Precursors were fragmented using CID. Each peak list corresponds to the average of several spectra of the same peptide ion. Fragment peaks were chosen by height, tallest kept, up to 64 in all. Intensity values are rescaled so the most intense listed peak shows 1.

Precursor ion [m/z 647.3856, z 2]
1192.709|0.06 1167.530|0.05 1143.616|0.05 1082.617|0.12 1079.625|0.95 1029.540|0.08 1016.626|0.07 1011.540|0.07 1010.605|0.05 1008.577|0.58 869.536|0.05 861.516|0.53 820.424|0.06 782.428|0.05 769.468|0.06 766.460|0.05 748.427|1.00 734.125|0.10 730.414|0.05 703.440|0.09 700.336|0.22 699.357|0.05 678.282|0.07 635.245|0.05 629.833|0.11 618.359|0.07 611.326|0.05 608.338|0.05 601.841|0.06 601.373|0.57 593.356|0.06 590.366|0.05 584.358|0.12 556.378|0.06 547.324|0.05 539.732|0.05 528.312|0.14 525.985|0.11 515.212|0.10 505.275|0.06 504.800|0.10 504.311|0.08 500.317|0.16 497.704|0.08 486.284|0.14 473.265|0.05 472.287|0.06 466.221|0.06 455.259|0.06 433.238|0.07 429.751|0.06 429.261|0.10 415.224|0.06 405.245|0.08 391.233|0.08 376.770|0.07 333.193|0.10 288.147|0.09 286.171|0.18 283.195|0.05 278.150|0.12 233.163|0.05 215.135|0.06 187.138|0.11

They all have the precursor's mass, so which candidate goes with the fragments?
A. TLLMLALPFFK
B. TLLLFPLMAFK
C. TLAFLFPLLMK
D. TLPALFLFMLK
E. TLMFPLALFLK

Option C.

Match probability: 99%
Ion assignments:
748.427: y6
1079.625: y9
1008.577: y8
601.373: y5
861.516: y7
286.171: b3
528.312: b5-H2O
584.358: y5-NH3
278.150: y2
187.138: a2
504.800: y8 2+
391.233: y3
504.311: y4
405.245: a4
433.238: b4
1016.626: b9
415.224: b4-H2O
1192.709: y10
215.135: b2
455.259: internal PLLM
505.275: internal FLFP